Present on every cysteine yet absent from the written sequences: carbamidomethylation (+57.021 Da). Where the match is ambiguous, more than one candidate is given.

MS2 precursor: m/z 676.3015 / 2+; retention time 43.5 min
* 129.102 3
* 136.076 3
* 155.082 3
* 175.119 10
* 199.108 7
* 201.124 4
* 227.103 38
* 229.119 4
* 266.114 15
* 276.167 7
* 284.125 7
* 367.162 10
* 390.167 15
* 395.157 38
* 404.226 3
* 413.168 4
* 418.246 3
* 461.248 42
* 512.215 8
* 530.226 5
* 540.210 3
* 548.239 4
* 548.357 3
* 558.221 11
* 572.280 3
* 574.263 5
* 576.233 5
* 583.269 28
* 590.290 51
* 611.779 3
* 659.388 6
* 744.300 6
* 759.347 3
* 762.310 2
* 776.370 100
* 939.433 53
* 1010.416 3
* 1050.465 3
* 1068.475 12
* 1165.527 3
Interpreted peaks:
* 175.119 = y1
* 276.167 = y2
* 404.226 = y3
* 461.248 = y4
* 590.290 = y5
* 776.370 = y6
* 939.433 = y7
* 1068.475 = y8
* 1165.527 = y9
* 583.269 = y9^2
* 611.779 = y10^2
* 284.125 = b3
* 413.168 = b4
* 576.233 = b5
* 762.310 = b6
* 572.280 = y5-H2O
* 759.347 = y6-NH3
* 1050.465 = y8-H2O
* 574.263 = y9-H2O^2
* 266.114 = b3-H2O
* 395.157 = b4-H2O
* 558.221 = b5-H2O
* 744.300 = b6-H2O
* 548.239 = a5
* 155.082 = int GP
* 199.108 = int PE-CO
* 227.103 = int PE
* 390.167 = int PEY
* 136.076 = Y immonium
Best match: EGPEYWEGQTR (confidence 99%)
PTMs: none
Chemical formula: C59H82N16O21
Monoisotopic mass: 1350.5840 Da
Cleavages seen: 10 of 10
Observed mass: 1350.588 Da

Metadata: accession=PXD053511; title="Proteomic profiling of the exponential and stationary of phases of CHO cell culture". The sample was prepared from Cricetulus griseus. Conditions of this sample: strain: CHO-K1GS (non-antibody producing); material: cell pellet; medium: CD FortiCHO with 4 mM L-glutamine; treatment: cycloheximide before harvest; dose: 100 µg/ml for 5 min; time: 96 h (exponential phase). Protease used: trypsin. Instrument: Orbitrap Eclipse; fragmentation: HCD.